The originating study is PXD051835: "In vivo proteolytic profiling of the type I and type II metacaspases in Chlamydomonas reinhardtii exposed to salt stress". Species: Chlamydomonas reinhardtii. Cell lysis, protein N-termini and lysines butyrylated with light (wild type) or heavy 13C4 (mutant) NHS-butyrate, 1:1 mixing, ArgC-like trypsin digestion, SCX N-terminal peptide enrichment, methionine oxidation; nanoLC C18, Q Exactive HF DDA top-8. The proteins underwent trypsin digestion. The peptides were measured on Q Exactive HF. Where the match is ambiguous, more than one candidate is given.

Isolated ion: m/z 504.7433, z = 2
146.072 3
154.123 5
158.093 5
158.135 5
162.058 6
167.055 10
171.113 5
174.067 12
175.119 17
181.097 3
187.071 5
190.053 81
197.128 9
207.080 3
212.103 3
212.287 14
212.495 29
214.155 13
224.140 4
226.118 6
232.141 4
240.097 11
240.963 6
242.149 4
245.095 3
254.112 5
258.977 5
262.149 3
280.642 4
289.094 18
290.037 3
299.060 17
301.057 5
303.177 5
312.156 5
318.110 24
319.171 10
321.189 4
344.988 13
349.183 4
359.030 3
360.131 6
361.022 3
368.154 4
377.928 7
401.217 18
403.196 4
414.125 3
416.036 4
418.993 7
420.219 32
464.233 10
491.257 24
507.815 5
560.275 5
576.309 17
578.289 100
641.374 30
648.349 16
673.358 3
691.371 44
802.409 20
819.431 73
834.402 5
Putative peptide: (ac)-M(ox)QLSATSGR 0.99
Modifications: acetylation on the N-terminus and oxidation on M1; Elemental formula: C39H69N13O16S; Theoretical neutral mass: 1007.4706 Da; Bonds covered: 8 of 8; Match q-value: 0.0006; Measured neutral mass: 1007.472 Da; Residues whose order the peaks leave open: none
Assignments:
175.119	y1
232.141	y2
319.171	y3
420.219	y4
491.257	y5
578.289	y6
691.371	y7
819.431	y8
190.053	b1
318.110	b2
158.093	y1-NH3
560.275	y6-H2O
280.642	y6-H2O^2
673.358	y7-H2O
802.409	y8-NH3
401.217	y8-H2O^2
254.112	b2-CH4SO
162.058	a1
403.196	a3
214.155	QL-CO internal
242.149	QL internal